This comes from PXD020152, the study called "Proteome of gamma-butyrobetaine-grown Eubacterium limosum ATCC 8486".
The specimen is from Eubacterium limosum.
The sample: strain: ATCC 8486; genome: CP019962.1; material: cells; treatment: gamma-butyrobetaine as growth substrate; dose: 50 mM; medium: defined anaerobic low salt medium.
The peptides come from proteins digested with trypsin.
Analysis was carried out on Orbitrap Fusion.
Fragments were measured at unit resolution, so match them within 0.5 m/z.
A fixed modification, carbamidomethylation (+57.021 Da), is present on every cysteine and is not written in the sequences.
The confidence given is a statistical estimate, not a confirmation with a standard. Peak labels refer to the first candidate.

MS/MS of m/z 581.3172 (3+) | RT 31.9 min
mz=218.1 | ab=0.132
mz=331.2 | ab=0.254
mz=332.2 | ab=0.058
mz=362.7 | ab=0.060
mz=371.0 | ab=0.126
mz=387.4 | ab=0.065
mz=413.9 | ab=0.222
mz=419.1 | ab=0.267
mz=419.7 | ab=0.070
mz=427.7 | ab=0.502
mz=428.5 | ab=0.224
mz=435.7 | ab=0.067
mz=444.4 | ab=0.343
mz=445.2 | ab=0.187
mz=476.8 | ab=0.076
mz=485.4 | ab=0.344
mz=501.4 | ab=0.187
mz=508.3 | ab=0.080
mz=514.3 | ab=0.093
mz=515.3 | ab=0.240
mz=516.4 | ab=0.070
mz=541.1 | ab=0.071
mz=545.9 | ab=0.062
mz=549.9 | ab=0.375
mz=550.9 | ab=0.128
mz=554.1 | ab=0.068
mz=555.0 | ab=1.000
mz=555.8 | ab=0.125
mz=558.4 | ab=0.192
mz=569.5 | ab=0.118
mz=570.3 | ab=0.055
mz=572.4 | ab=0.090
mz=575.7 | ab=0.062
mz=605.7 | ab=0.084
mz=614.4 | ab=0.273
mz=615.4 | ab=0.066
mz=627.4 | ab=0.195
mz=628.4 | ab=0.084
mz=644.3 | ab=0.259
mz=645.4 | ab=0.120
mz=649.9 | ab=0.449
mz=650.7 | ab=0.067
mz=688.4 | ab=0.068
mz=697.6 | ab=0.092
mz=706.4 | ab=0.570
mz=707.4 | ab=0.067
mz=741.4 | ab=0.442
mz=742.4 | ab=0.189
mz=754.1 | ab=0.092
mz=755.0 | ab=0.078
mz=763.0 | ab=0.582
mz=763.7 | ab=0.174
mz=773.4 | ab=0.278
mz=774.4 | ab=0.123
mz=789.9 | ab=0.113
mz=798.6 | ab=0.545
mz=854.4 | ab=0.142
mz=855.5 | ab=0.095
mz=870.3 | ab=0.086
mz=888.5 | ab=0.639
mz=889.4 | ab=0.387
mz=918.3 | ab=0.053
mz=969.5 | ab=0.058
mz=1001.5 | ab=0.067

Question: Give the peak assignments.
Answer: 218.1 [y(2) +AK]; 331.2 [y(3) +L]; 444.4 [y(4) +I]; 515.3 [y(5) +A]; 644.3 [y(6) +E]; 773.4 [y(7) +E]; 387.4 [y(7) 2+]; 888.5 [y(8) +D]; 1001.5 [y(9) +I]; 501.4 [y(9) 2+]; 558.4 [y(10) 2+ +N]; 514.3 [b(4)]; 741.4 [b(6) +LN]; 854.4 [b(7) +I]; 427.7 [b(7) 2+]; 969.5 [b(8) +D]; 485.4 [b(8) 2+]; 549.9 [b(9) 2+ +E]; 614.4 [b(10) 2+ +E]; 649.9 [b(11) 2+ +A]; 706.4 [b(12) 2+ +I]; 763.0 [b(13) 2+ +L]; 798.6 [b(14) 2+ +A]; 435.7 [y(8)-H2O 2+]; 754.1 [b(13)-H2O 2+]; 627.4 [b(5) or y(6)-NH3]; 789.9 [b(14)-NH3 2+ or b(14)-H2O 2+]; 516.4 [y(5) 13C]; 645.4 [y(6) 13C]; 742.4 [b(6) 13C]; 774.4 [y(7) 13C]; 855.5 [b(7) 13C]; 889.4 [y(8) 13C]

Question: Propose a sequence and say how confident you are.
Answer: DRELLNIDEEAILAK - 0.99